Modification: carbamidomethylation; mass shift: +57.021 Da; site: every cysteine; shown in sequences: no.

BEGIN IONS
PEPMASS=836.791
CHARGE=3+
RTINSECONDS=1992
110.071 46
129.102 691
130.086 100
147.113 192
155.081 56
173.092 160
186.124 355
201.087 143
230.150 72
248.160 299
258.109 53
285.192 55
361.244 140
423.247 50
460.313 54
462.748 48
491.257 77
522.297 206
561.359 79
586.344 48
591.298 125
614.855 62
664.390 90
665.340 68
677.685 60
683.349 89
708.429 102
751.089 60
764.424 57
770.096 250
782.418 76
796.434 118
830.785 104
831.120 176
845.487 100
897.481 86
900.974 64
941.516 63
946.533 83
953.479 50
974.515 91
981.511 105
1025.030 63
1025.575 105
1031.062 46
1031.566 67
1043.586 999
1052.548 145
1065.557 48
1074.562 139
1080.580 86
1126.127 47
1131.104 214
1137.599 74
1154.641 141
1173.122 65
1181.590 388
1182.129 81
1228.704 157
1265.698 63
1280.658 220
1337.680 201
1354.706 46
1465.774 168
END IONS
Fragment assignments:
147.113  y1 +K
248.160  y2 +T
361.244  y3 +L
460.313  y4 +V
561.359  y5 +T
708.429  y6 +F
845.487  y7 +H
423.247  y7²⁺
946.533  y8 +T
1043.586  y9 +P
522.297  y9²⁺
586.344  y10²⁺ +K
1228.704  y11 +G
614.855  y11²⁺
664.390  y12²⁺ +V
1126.127  y21²⁺
751.089  y21³⁺
1154.641  y22²⁺ +G
770.096  y22³⁺
201.087  b2 +AE
258.109  b3 +G
953.479  b10
1052.548  b11 +V
1181.590  b12 +E
591.298  b12²⁺
1280.658  b13 +V
1337.680  b14 +G
1465.774  b15 +K
900.974  b18²⁺ +PTH
1025.030  b20²⁺ +FT
1074.562  b21²⁺ +V
1131.104  b22²⁺ +L
129.102  y1-H2O
130.086  y1-NH3
230.150  y2-H2O
1025.575  y9-H2O
1065.557  b21-H2O²⁺
1173.122  b23-NH3²⁺
173.092  a2
830.785  precursor-H2O³⁺
831.120  precursor-NH3³⁺
155.081  internal-GP
186.124  internal-GK
285.192  internal-VGK
683.349  internal-PTHFTV
110.071  immonium H
Peptide: AEGPGLNRTGVEVGKPTHFTVLTK
How sure: firm, 99%
PTMs: none
Calculated mass: 2507.3496 Da
Explained intensity: 85%
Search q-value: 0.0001
Protein's organism: Homo sapiens

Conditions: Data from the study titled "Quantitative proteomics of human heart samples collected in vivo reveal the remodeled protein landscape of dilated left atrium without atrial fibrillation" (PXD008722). In terms of species, the sample is from Homo sapiens. Conditions of this sample: material: right atrium biopsy; clinical group: mitral valve regurgitation; fraction: 2. Digested with trypsin. Fragmentation was carried out by HCD, with Q Exactive as the instrument.